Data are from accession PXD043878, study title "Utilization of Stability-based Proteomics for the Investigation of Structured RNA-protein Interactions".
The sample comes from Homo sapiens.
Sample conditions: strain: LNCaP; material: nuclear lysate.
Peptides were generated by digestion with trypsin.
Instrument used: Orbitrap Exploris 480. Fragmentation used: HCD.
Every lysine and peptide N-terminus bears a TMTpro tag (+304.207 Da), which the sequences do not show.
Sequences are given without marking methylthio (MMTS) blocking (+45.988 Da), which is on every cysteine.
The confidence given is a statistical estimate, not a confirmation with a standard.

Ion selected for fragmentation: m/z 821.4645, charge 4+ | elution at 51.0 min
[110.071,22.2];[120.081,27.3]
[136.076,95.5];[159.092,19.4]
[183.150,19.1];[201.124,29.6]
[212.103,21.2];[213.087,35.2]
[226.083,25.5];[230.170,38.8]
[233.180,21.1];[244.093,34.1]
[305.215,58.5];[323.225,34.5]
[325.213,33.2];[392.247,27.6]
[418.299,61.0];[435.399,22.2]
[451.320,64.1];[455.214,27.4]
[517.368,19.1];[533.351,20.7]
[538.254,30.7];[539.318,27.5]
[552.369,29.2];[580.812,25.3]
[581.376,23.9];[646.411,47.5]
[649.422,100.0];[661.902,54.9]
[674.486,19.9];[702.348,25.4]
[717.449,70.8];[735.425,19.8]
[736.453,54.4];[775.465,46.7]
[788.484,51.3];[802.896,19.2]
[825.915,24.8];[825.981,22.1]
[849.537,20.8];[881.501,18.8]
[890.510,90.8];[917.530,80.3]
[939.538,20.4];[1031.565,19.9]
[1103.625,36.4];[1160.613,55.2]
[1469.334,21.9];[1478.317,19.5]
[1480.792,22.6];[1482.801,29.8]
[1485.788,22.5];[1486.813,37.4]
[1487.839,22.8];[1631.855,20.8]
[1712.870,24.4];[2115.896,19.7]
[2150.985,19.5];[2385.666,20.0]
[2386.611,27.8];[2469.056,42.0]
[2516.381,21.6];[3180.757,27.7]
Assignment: TVKQEQINTEPLEDTVLSPTK, 0.99
PTMs: only the fixed ones
Formula: C126[13C]21H247N29[15N]6O47
Monoisotopic mass: 3281.8540 Da
Matched intensity: 29%
Bond coverage: 10 of 20
Protein: DNA-directed RNA polymerase I subunit RPA34 (POLR1G, O15446)
Protein positions: 268-288
Species: Homo sapiens
Precursor neutral mass: 3281.829 Da
Fragment assignments:
whole tag 305.215
y3++ 325.213
y1 451.320
internal PLED 455.214
b4++ 533.351
y2 552.369
y3 649.422
b6++ 661.902
y4 736.453
b8++ 775.465
b9++ 825.981
y5 849.537
b10-H2O++ 881.501
b10++ 890.510